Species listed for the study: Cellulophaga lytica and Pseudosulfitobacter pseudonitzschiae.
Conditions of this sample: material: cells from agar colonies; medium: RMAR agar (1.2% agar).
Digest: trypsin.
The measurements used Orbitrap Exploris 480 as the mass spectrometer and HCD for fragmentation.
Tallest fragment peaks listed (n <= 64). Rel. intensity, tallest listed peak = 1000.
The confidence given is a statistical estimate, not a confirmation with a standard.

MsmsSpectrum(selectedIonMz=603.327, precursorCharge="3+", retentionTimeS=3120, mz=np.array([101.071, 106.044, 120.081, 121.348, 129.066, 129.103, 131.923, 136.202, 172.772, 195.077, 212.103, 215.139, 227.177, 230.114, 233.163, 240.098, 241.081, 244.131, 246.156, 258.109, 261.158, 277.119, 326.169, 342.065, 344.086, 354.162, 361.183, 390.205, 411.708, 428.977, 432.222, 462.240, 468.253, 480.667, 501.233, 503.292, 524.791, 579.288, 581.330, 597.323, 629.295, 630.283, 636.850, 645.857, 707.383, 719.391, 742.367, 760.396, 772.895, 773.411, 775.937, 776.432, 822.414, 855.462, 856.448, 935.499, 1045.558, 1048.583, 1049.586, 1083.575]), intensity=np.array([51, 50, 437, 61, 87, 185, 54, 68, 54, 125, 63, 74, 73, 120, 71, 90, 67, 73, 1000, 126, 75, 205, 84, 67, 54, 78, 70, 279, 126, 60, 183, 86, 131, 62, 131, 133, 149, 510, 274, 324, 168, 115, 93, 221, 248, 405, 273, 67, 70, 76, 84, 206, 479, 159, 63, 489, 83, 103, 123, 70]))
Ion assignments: 101.071 is a1 | 120.081 is imm. F | 227.177 is internal LI | 230.114 is a2 | 233.163 is internal LF-CO | 240.098 is b2-H2O | 241.081 is b2-NH3 | 244.131 is internal DK | 246.156 is y2 | 258.109 is b2 | 261.158 is internal LF | 277.119 is internal FE | 354.162 is b3-NH3 | 361.183 is y3 | 390.205 is internal ELF | 411.708 is y7^2 | 432.222 is y4 | 468.253 is y8^2 | 501.233 is b4-NH3 | 524.791 is y9^2 | 579.288 is y5 | 581.330 is y10^2 | 597.323 is precursor-H2O^3 | 629.295 is b5-H2O | 630.283 is b5-NH3 | 636.850 is y11-H2O^2 | 645.857 is y11^2 | 707.383 is y6 | 719.391 is y12^2 | 742.367 is b6-H2O | 760.396 is b6 | 772.895 is b13-H2O^2 | 775.937 is y13^2 | 822.414 is y7 | 855.462 is b7-H2O | 856.448 is b7-NH3 | 935.499 is y8 | 1048.583 is y9 | 1049.586 is y9 M+1 | 1083.575 is b9-H2O
Likeliest peptide: QELFELIIDKFADAR - firm, 99%
Formula: C83H130N20O25
Intensity explained: 82%
Bond coverage: 12 of 14
Source protein: Tryptophan--tRNA ligase (Celly_1422, F0RHY5)
Position in protein: 267-281
Observed mass: 1806.959 Da